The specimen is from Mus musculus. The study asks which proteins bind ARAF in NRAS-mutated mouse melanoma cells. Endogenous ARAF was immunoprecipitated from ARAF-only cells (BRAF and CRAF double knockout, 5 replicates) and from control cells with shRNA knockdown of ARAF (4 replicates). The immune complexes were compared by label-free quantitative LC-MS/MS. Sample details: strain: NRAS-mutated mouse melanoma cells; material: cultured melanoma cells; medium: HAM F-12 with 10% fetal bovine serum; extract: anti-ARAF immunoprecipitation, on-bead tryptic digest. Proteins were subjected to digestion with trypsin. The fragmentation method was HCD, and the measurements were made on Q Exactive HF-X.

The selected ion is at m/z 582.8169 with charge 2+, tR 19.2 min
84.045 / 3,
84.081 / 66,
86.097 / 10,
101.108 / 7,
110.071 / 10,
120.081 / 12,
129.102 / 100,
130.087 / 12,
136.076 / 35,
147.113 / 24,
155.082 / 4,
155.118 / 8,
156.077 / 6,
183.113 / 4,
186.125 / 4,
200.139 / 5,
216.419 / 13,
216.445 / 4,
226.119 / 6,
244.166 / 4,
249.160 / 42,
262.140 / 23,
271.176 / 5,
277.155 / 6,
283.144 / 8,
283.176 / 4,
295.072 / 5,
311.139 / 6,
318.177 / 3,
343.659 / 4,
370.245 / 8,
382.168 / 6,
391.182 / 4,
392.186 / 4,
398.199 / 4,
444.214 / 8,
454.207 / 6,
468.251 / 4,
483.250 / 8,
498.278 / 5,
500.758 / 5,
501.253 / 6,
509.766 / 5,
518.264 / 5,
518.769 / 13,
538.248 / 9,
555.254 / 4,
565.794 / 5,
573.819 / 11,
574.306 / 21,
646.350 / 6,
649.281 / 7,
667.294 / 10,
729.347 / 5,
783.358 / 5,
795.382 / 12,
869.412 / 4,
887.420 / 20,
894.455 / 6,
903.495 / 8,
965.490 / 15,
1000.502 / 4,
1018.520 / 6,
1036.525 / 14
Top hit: KAAVKEFEDK
Match confidence: very high
Molecular formula: C52H85N13O17
Intensity explained: 61%
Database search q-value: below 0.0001
From protein: Sin3 histone deacetylase corepressor complex component SDS3 (Suds3, Q8BR65)
Organism: Mus musculus
Neutral mass: 1163.619 Da
Peaks accounted for: E-18 immonium 84.045, K-17 immonium 84.081, a1 101.108, F immonium 120.081, y1-18 129.102, y1-17 130.087, y1 147.113, b2-17 183.113, b2 200.139, y2 262.140, b3 271.176, b4 370.245, y3 391.182, y6^2 398.199, y8^2 483.250, b9-18^2 500.758, b9-17^2 501.253, b9^2 509.766, y9^2 518.769, y4 538.248, parent-17^2 574.306, y5-18 649.281, y5 667.294, y6 795.382, y7 894.455, b8 903.495, y8 965.490, b9-18 1000.502, b9 1018.520, y9 1036.525